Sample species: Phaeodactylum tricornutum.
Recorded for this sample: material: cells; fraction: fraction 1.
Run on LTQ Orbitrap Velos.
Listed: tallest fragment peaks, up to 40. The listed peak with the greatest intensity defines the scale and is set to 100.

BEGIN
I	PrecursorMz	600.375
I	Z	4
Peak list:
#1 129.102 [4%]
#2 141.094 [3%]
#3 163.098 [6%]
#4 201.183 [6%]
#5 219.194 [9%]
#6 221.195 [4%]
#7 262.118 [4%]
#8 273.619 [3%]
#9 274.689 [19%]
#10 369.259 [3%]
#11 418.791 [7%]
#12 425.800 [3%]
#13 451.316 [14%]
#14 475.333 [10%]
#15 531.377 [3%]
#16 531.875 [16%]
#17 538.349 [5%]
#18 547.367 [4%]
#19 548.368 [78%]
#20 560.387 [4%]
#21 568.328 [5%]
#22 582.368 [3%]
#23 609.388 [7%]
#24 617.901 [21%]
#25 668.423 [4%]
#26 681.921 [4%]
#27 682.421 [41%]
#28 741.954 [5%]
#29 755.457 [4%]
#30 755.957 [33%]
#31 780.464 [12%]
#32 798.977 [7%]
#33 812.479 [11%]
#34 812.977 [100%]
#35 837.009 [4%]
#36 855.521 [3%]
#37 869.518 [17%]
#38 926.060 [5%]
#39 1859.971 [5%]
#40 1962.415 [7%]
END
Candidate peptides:
1. [iTRAQ8plex]-K[iTRAQ8plex]VLIGDEFNLLPK[iTRAQ8plex] (prob. 99%)
Modified residues: an iTRAQ 8-plex tag on the N-terminus, an iTRAQ 8-plex tag on K1 and an iTRAQ 8-plex tag on K13 | Formula: C91[13C]21H188N25[15N]3O28 | Calculated monoisotopic mass: 2397.4763 Da | Intensity explained: 76% | Cleavages seen: 12 of 12 | Measured neutral mass: 2397.471 Da
Fragment matches:
262.118  internal-FN
274.689  y2++
369.259  b1++
418.791  b2++
451.316  y1
475.333  b3++
531.875  b4++
548.368  y2
560.387  b5++
609.388  b6-NH3++
617.901  b6++
682.421  b7++
755.957  b8++
812.977  b9++
869.518  b10++
926.060  b11++